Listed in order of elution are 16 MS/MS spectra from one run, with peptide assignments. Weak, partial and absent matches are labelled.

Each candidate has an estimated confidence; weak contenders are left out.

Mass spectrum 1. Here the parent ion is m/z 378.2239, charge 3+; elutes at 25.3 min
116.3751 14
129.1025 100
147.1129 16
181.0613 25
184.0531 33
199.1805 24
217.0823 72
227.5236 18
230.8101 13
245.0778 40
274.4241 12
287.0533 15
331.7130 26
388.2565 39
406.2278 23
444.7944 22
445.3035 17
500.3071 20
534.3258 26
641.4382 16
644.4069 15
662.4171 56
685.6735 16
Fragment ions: y1-H2O = 129.1025, y1 = 147.1129, a2 = 217.0823, b2 = 245.0778, y6 2+ = 331.7130, y7 2+ = 388.2565, y4 = 406.2278, y8 2+ = 444.7944, y9-H2O 2+ = 500.3071, y5 = 534.3258, y6-H2O = 644.4069, y6 = 662.4171
Top hit: DEIIKKTGTK (99%)
Explained intensity: 69%
Species: Saccharomyces cerevisiae

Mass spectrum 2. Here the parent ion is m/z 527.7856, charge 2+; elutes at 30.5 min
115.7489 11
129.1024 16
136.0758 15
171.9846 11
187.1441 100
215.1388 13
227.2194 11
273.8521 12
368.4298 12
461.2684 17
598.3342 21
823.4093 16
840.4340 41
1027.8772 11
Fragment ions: y1-H2O = 129.1024, a2 = 187.1441, b2 = 215.1388, y4 = 461.2684, y5 = 598.3342, y7-NH3 = 823.4093, y7 = 840.4340
Top hit: TINQHSLNK (90%)
Explained intensity: 73%
Species: Saccharomyces cerevisiae

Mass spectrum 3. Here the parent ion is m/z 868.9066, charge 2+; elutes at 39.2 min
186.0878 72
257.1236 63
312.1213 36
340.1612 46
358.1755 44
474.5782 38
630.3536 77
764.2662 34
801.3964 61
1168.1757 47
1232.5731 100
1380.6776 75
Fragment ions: b2 = 186.0878, b3 = 257.1236, b4-H2O = 340.1612, b4 = 358.1755, y5 = 630.3536, y7 = 801.3964, y11 = 1232.5731
Top hit: ANATFSSEQGNPKEEK (90%)
Explained intensity: 67%
Species: Saccharomyces cerevisiae

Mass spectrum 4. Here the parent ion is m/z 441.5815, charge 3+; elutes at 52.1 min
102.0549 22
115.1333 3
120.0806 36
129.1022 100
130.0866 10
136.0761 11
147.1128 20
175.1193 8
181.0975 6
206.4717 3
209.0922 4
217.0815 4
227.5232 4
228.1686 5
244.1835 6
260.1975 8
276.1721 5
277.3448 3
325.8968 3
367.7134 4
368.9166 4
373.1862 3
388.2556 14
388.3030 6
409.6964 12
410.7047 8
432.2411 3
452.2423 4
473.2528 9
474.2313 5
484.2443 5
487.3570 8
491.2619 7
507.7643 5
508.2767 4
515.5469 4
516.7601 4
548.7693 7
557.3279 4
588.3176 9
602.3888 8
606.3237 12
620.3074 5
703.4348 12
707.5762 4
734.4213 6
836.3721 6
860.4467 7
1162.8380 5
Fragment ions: imm(E) = 102.0549, imm(F) = 120.0806, y1-H2O = 129.1022, y1-NH3 = 130.0866, y1 = 147.1128, y4 2+ = 244.1835, y2 = 260.1975, b2 = 276.1721, b3-NH3 = 373.1862, b4-H2O = 473.2528, b4-NH3 = 474.2313, y4 = 487.3570, b4 = 491.2619, y5 = 602.3888, b5 = 620.3074, y6 = 703.4348, b7 = 836.3721
Top hit: KFNTETDVKIK (99%)
Explained intensity: 59%
Species: Saccharomyces cerevisiae

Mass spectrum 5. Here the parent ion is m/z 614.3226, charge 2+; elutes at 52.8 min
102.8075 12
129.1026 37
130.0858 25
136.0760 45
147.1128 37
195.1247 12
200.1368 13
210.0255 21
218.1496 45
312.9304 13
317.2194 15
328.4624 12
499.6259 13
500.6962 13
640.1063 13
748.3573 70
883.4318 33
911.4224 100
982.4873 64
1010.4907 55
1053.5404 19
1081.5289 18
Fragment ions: y1-H2O = 129.1026, y1-NH3 = 130.0858, imm(Y) = 136.0760, y1 = 147.1128, y2-H2O = 200.1368, y2 = 218.1496, y3 = 317.2194, b6 = 748.3573, a7 = 883.4318, b7 = 911.4224, b8 = 1010.4907, a9 = 1053.5404, b9 = 1081.5289
Top hit: RIYEEGYVAK (90%)
Explained intensity: 75%
Species: Saccharomyces cerevisiae

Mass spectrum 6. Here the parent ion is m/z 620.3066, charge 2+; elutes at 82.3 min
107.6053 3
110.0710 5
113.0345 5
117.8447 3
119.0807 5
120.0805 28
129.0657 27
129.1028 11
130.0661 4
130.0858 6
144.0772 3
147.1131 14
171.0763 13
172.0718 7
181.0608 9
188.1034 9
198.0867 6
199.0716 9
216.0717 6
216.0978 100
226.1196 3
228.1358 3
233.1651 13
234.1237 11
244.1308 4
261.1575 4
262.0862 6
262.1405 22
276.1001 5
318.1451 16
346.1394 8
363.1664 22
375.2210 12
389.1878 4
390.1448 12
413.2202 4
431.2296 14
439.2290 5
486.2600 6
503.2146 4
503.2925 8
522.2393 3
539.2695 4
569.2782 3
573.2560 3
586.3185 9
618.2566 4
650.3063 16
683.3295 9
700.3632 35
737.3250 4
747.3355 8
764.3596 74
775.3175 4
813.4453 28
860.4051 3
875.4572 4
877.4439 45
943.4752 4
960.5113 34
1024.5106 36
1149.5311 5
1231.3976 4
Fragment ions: imm(F) = 120.0805, y1-H2O = 129.1028, y1-NH3 = 130.0858, y1 = 147.1131, a2 = 188.1034, b2-H2O = 198.0867, b2-NH3 = 199.0716, b2 = 216.0978, int(LN) = 228.1358, int(FL-CO) = 233.1651, y2-H2O = 244.1308, int(FL) = 261.1575, int(NM(ox)) = 262.0862, y2 = 262.1405, int(M(ox)Q) = 276.1001, b3-NH3 = 346.1394, b3 = 363.1664, y3 = 375.2210, int(M(ox)QI) = 389.1878, int(NM(ox)Q) = 390.1448, y7 2+ = 439.2290, y4-NH3 = 486.2600, int(FLNM(ox)) = 522.2393, b5-NH3 = 573.2560, y5-CH4SO = 586.3185, y5 = 650.3063, y6-CH4SO = 700.3632, b6 = 737.3250, y6-NH3 = 747.3355, y6 = 764.3596, y7-CH4SO = 813.4453, y7-NH3 = 860.4051, y7 = 877.4439, y8-CH4SO = 960.5113, y8 = 1024.5106
Top hit: TNFLNM(ox)QIDK (99%)
Explained intensity: 76%
Species: Saccharomyces cerevisiae

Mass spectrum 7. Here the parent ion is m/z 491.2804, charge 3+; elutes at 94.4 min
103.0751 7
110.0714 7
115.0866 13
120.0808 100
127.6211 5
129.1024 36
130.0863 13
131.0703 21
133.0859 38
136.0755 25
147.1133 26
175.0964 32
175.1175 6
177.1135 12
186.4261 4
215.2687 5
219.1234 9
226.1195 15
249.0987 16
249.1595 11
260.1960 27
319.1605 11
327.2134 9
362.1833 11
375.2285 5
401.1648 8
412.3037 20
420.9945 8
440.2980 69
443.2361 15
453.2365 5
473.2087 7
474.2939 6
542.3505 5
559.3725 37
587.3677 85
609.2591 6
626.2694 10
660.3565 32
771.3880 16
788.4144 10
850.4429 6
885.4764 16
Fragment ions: b2-NH3 2+ = 120.0808, y1-H2O = 129.1024, y1-NH3 = 130.0863, y1 = 147.1133, int(PQ) = 226.1195, y2 = 260.1960, b3 = 327.2134, y3 = 375.2285, int(GEVD) = 401.1648, a4 = 412.3037, b4 = 440.2980, y8 2+ = 443.2361, y4 = 474.2939, a5 = 559.3725, b5 = 587.3677, y6 = 660.3565, y7-NH3 = 771.3880, y7 = 788.4144, y8 = 885.4764
Top hit: RVAIFPQGEVDIK (99%)
Explained intensity: 66%
Species: Saccharomyces cerevisiae

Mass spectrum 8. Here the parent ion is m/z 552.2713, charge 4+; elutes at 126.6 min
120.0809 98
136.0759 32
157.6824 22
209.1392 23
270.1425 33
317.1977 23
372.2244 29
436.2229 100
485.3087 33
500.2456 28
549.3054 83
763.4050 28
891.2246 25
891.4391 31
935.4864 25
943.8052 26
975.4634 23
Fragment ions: imm(F) = 120.0809, b3-H2O = 270.1425, y4-CH4SO = 372.2244, y4 = 436.2229, y5-CH4SO = 485.3087, y5 = 549.3054, y7 = 763.4050, y9 = 935.4864
Top hit: STVETFISSM(ox)TATADVLAM(ox)AK (60%) / none of these (40%)

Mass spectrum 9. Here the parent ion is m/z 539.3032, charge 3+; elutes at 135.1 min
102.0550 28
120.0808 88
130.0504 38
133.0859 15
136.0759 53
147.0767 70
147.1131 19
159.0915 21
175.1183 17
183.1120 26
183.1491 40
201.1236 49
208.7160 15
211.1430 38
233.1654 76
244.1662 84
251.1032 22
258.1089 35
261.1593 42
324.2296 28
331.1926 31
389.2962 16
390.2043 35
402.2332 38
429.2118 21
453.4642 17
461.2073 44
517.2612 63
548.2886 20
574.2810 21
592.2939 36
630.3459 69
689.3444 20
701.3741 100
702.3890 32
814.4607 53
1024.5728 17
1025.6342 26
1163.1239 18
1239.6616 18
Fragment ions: a1 = 102.0550, imm(Y) = 136.0759, y1 = 147.1131, int(IP-CO) = 183.1491, a2 = 201.1236, int(IP) = 211.1430, y2 = 244.1662, int(SY) = 251.1032, y3 = 331.1926, y4 = 402.2332, b4-H2O = 461.2073, y5 = 517.2612, b5-H2O = 574.2810, b5 = 592.2939, y6 = 630.3459, b6 = 689.3444, y7 = 701.3741, y8 = 814.4607
Top hit: EVSYIPLLAIDASPK (99%)
Explained intensity: 54%
Species: Saccharomyces cerevisiae

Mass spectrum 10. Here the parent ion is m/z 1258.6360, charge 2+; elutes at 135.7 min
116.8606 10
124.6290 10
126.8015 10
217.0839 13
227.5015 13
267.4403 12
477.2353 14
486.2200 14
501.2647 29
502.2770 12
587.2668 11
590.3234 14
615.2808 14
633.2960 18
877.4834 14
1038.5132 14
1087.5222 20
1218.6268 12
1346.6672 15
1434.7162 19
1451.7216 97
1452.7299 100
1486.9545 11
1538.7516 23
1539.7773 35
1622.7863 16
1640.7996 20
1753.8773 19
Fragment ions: y2-NH3 = 217.0839, int(SIEF) = 477.2353, b5-H2O = 486.2200, y5 = 501.2647, int(PPAVH) = 502.2770, y10 = 1087.5222, y14 = 1451.7216, y14 isotope = 1452.7299, y15 = 1538.7516, y16-NH3 = 1622.7863
Top hit: SSSIEFLLTSPPAVHSFNTPAVQS (60%) / none of these (40%)

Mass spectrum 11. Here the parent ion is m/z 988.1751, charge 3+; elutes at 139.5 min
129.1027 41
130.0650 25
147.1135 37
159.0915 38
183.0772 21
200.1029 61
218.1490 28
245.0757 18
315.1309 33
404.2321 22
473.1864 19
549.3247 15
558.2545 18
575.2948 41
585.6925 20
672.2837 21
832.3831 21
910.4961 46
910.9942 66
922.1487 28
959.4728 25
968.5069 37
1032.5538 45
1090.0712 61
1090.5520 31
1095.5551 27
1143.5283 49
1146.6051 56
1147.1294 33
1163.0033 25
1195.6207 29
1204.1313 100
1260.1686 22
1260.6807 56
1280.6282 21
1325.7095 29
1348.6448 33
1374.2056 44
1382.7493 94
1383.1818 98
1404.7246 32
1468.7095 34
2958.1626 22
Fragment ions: y1-H2O = 129.1027, y1 = 147.1135, imm(W) = 159.0915, b2-NH3 = 183.0772, b2 = 200.1029, y2 = 218.1490, b3 = 315.1309, y3 = 404.2321, int(DELD) = 473.1864, y5 = 575.2948, b6 = 672.2837, y7 = 832.3831, y15 2+ = 910.4961, y15 2+ isotope = 910.9942, b10 = 1143.5283, y21 2+ = 1260.1686, y21 2+ isotope = 1260.6807
Top hit: AQDELDIDKDFRIPVLYVQEGNWAK (90%)
Explained intensity: 38%
Species: Saccharomyces cerevisiae

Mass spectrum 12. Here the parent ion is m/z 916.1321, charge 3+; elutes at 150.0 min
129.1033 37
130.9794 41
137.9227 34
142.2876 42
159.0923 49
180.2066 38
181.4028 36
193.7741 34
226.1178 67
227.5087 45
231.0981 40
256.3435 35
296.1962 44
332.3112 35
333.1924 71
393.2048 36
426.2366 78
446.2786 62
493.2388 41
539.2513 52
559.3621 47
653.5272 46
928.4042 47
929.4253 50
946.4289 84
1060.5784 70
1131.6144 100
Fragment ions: y1-H2O = 129.1033, imm(W) = 159.0923, y2 = 333.1924, int(PTLN) = 426.2366, y3 = 446.2786, y4 = 559.3621, b9-H2O = 928.4042, b9 = 946.4289, y8 = 1060.5784, y9 = 1131.6144
Top hit: GTSM(ox)QPTLNPQTETLATDWVLLWK (90%)
Explained intensity: 47%
Species: Saccharomyces cerevisiae

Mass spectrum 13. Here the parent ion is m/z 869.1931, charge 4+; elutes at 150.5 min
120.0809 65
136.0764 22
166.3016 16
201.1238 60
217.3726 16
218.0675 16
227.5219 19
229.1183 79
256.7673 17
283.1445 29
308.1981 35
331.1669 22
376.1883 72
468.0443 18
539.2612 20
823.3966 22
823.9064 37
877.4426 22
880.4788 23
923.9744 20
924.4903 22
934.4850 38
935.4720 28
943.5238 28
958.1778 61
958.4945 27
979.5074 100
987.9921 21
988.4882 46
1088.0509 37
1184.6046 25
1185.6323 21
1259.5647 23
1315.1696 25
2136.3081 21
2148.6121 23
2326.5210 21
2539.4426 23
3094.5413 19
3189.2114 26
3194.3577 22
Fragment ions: imm(F) = 120.0809, imm(Y) = 136.0764, a2 = 201.1238, b2 = 229.1183, int(PPL) = 308.1981, b3 = 376.1883, y15 2+ = 823.3966, y7 = 877.4426, y8 = 934.4850, y18 2+ = 987.9921, y18 2+ isotope = 988.4882, y20 2+ = 1088.0509, y10 = 1184.6046
Top hit: DIFYPPLPENITVESLM(ox)SAGVHLGQSTSLWR (90%)
Explained intensity: 42%
Species: Saccharomyces cerevisiae

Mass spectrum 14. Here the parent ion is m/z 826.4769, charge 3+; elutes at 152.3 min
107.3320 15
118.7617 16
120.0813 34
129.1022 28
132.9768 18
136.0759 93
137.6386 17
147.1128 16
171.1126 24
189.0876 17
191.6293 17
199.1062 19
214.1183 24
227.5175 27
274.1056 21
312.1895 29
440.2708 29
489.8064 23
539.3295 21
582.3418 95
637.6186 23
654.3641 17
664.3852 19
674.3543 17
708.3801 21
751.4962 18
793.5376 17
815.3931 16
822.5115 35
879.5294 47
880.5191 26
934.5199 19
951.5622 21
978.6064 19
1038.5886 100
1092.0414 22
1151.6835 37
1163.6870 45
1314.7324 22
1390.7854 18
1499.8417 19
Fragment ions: y1-H2O = 129.1022, imm(Y) = 136.0759, y1 = 147.1128, int(AV) = 171.1126, int(PT) = 199.1062, int(VN) = 214.1183, b3 = 312.1895, y5 = 539.3295, y7 = 751.4962, y8 = 822.5115, b9 = 879.5294, y9-NH3 = 934.5199, y9 = 951.5622, b10 = 978.6064, y10 = 1038.5886, y11 = 1151.6835, b12 = 1163.6870, y12 = 1314.7324, y14 = 1499.8417
Top hit: LPTVVLNAAVNAYISEAVLAHIAK (90%)
Explained intensity: 55%
Species: Saccharomyces cerevisiae

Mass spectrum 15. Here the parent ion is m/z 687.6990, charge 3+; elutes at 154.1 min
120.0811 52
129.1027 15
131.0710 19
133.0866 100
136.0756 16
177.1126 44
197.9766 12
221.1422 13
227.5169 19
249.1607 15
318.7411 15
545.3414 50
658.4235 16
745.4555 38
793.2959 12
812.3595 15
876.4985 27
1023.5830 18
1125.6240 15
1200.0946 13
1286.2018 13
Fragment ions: imm(F) = 120.0811, imm(Y) = 136.0756, a2 = 249.1607, y5 = 545.3414, y6 = 658.4235, y7 = 745.4555, y8 = 876.4985, y9 = 1023.5830
Top hit: YIAGSAGTFGLFMSIGSIIR (90%)
Explained intensity: 43%
Species: Saccharomyces cerevisiae

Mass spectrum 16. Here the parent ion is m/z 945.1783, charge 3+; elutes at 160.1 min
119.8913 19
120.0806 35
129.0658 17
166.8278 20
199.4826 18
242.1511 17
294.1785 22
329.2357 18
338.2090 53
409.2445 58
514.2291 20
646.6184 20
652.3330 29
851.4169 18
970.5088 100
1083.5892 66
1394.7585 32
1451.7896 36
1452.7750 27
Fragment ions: imm(F) = 120.0806, int(AG) = 129.0658, int(IQ) = 242.1511, y2 = 294.1785, b3 = 338.2090, b4 = 409.2445, b7 = 652.3330, b10 = 851.4169, y9 = 970.5088, y10 = 1083.5892, y13 = 1394.7585, y14 = 1451.7896
Top hit: (pyro)-QIIAGEGAGALLTGFGPTLLGYSIQGAFK (90%)
Explained intensity: 77%
Species: Saccharomyces cerevisiae

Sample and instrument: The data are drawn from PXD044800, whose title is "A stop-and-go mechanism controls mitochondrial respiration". The sample material stems from Saccharomyces cerevisiae. Proteins were proteolysed with trypsin. The instrument was Orbitrap Exploris 480.